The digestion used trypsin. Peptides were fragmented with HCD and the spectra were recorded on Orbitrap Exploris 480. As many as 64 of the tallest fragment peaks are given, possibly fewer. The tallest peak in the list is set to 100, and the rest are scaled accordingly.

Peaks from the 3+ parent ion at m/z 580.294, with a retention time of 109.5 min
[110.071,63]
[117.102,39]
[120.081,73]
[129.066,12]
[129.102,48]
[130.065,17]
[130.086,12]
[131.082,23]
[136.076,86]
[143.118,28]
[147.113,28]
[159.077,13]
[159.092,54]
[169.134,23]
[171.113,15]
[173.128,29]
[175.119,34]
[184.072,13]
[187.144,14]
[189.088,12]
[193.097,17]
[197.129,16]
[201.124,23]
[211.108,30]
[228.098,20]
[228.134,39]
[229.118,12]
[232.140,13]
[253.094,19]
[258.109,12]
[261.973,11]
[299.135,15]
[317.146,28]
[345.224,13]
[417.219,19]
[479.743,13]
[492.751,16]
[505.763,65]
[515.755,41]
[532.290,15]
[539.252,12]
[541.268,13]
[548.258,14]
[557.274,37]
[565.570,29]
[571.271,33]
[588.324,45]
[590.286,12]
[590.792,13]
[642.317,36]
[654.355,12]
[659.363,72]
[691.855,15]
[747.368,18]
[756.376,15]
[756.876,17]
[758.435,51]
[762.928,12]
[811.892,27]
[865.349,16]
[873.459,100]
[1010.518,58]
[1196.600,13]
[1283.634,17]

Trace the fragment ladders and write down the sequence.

The precursor ion at m/z 580.294 carries charge 3+, so its neutral mass is 1737.860 Da.

y ions: C-terminus first, starting mass water plus a proton (19.018):
y1 175.119: +156.101 = R
y2 232.140: +57.021 = G
y3 345.224: +113.084 = L/I
y5 588.324: +243.100 = maybe D + Q, or E + N, or G + W; order not shown
y6 659.363: +71.039 = A
y7 758.435: +99.072 = V
y8 873.459: +115.024 = D
y9 1010.518: +137.059 = H
y10 1196.600: +186.082 = W
y11 1283.634: +87.034 = S
The gap from the last y ion to the whole peptide (MH+) is 455.23, which corresponds to a gap, not read here

From these steps alone: <455.23>SWHDVA<243.100>LGR. Each L may be isoleucine.

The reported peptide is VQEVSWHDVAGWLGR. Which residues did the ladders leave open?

The gap of 455.23 is VQEV, calculated 455.238.
The gap of 243.100 is GW, calculated 243.101.
The whole peptide comes to 1737.859 Da, against 1737.860 measured.

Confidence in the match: confident
Ion assignments:
110.071  immonium H
129.066  internal-AG
143.118  internal-VA-CO
159.092  immonium W
171.113  internal-VA
175.119  y1
201.124  internal-EV-CO
211.108  b2-NH3
228.134  b2
229.118  internal-EV
232.140  y2
253.094  internal-HD
258.109  internal-QE
345.224  y3
505.763  y9^2
588.324  y5
590.286  y10-NH3^2
590.792  y10-NH3^2+i
642.317  y11^2
659.363  y6
691.855  y12^2
747.368  y13-H2O^2
756.376  y13^2
756.876  y13^2+i
758.435  y7
811.892  y14-NH3^2
873.459  y8
1010.518  y9
1196.600  y10
1283.634  y11